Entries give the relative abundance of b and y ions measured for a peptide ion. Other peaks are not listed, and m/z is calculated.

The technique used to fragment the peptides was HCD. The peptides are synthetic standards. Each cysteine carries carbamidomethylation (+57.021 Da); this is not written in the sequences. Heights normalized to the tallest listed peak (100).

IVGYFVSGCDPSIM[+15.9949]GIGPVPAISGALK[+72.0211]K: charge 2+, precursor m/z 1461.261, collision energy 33
<pre>
147.113 4% (y1)
213.160 8% (b2)
270.181 12% (b3)
347.229 33% (y2)
433.245 4% (b4)
460.313 15% (y3)
580.313 12% (b5)
588.372 14% (y5)
675.404 39% (y6)
679.381 7% (b6)
788.488 15% (y7)
956.578 100% (y9)
1152.699 11% (y11)
1209.720 54% (y12)
1379.826 14% (y14)
</pre>

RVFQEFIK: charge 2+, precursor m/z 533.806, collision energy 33
<pre>
147.113 57% (y1)
256.177 4% (b2)
260.197 17% (y2)
266.156 9% (b4^2)
330.677 11% (b5^2)
403.245 9% (b3)
407.265 7% (y3)
531.304 19% (b4)
536.308 1% (y4)
660.346 100% (b5)
807.415 96% (b6)
811.435 3% (y6)
910.503 2% (y7)
920.499 35% (b7)
</pre>

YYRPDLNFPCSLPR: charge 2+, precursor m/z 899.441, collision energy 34
<pre>
175.119 36% (y1)
272.172 36% (y2)
327.134 14% (b2)
385.256 3% (y3)
472.288 8% (y4)
483.235 54% (b3)
535.259 6% (b8^2)
632.318 4% (y5)
658.327 6% (y11^2)
695.315 88% (b5)
729.371 38% (y6)
736.377 9% (y12^2)
808.399 12% (b6)
817.909 4% (y13^2)
876.440 20% (y7)
922.442 20% (b7)
990.483 20% (y8)
1069.510 42% (b8)
1103.567 86% (y9)
1218.594 11% (y10)
1315.646 100% (y11)
1413.626 10% (b11)
1526.710 16% (b12)
</pre>

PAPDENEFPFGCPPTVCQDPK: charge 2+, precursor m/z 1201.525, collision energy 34
<pre>
147.113 14% (y1)
169.097 11% (b2)
244.166 70% (y2)
381.177 10% (b4)
510.219 10% (b5)
624.262 6% (b6)
647.282 21% (y5)
746.350 7% (y6)
753.305 13% (b7)
900.373 9% (b8)
944.451 9% (y8)
1041.503 100% (y9)
1201.516 11% (b11)
1201.534 11% (y10)
1258.555 17% (y11)
1502.677 38% (y13)
1649.745 8% (y14)
</pre>

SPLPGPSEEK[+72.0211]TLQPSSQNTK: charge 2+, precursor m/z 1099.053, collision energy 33
<pre>
147.113 14% (y1)
185.092 25% (b2)
577.294 9% (y5)
761.379 100% (y7)
950.468 67% (y17^2)
1002.521 12% (y9)
1055.537 35% (y19^2)
1103.569 14% (y10)
1303.685 11% (y11)
</pre>

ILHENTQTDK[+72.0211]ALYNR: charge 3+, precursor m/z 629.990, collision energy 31
<pre>
175.119 42% (y1)
227.175 4% (b2)
247.142 1% (b4^2)
283.158 13% (y4^2)
289.162 23% (y2)
304.164 4% (b5^2)
318.677 1% (y5^2)
354.687 5% (b6^2)
364.234 14% (b3)
418.735 17% (y6^2)
452.225 87% (y3)
469.241 2% (b8^2)
476.248 2% (y7^2)
493.277 14% (b4)
526.772 2% (y8^2)
565.309 92% (y4)
590.801 3% (y9^2)
607.320 24% (b5)
626.812 5% (b10^2)
636.346 100% (y5)
641.325 2% (y10^2)
662.331 3% (b11^2)
708.367 8% (b6)
800.404 2% (b13^2)
836.462 45% (y6)
937.474 6% (b8)
951.489 25% (y7)
1052.501 32% (b9)
1252.617 6% (b10)
1323.654 1% (b11)
</pre>

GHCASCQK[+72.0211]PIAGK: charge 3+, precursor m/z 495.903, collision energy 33
<pre>
147.113 41% (y1)
195.088 22% (b2)
204.134 17% (y2)
243.158 13% (y5^2)
275.171 65% (y3)
388.255 13% (y4)
485.308 100% (y5)
685.424 15% (y6)
</pre>

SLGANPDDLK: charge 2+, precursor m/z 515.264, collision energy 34
<pre>
147.113 4% (y1)
201.123 3% (b2)
258.145 6% (b3)
260.197 2% (y2)
375.224 3% (y3)
386.695 54% (y7^2)
490.251 4% (y4)
772.384 100% (y7)
829.405 4% (y8)
883.416 10% (b9)
</pre>

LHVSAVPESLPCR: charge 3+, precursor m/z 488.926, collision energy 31
<pre>
175.119 51% (y1)
216.605 18% (y3^2)
219.129 10% (b4^2)
251.150 17% (b2)
316.663 3% (y5^2)
335.150 8% (y2)
350.219 15% (b3)
352.708 3% (b7^2)
429.711 47% (y7^2)
432.202 100% (y3)
437.251 14% (b4)
508.288 29% (b5)
517.287 7% (b10^2)
545.286 6% (y4)
607.356 69% (b6)
632.318 59% (y5)
761.361 21% (y6)
833.452 10% (b8)
858.414 28% (y7)
920.484 3% (b9)
</pre>

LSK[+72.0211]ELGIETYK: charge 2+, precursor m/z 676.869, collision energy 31
<pre>
147.113 57% (y1)
201.123 27% (b2)
310.176 23% (y2)
401.239 17% (b3)
411.224 40% (y3)
412.232 15% (y7^2)
476.753 3% (y8^2)
530.282 25% (b4)
540.266 37% (y4)
576.811 26% (y9^2)
620.327 11% (y10^2)
653.350 20% (y5)
700.388 10% (b6)
710.372 97% (y6)
813.472 1% (b7)
823.456 78% (y7)
942.514 1% (b8)
952.499 100% (y8)
1152.615 36% (y9)
1239.647 21% (y10)
</pre>

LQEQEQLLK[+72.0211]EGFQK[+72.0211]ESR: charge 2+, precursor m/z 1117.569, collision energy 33
<pre>
175.119 34% (y1)
242.150 60% (b2)
262.151 41% (y2)
371.193 35% (b3)
391.194 24% (y3)
499.251 16% (b4)
591.310 32% (y4)
628.294 20% (b5)
719.368 21% (y5)
756.352 14% (b6)
866.437 11% (y6)
869.436 11% (b7)
923.458 100% (y7)
1052.501 89% (y8)
1252.617 99% (y9)
1365.701 58% (y10)
1368.701 10% (b11)
1478.785 26% (y11)
1606.844 16% (y12)
1735.886 7% (y13)
</pre>

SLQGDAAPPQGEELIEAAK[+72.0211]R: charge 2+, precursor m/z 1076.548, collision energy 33
<pre>
175.119 14% (y1)
201.123 6% (b2)
329.182 2% (b3)
375.235 5% (y2)
446.272 6% (y3)
517.309 13% (y4)
572.267 3% (b6)
643.305 4% (b7)
646.352 10% (y5)
706.873 14% (y12^2)
755.399 93% (y13^2)
759.436 7% (y6)
872.520 8% (y7)
1001.563 8% (y8)
1130.605 3% (y9)
1187.627 13% (y10)
1315.685 5% (y11)
1412.738 19% (y12)
1509.791 100% (y13)
1580.828 10% (y14)
1651.865 3% (y15)
1823.913 3% (y17)
</pre>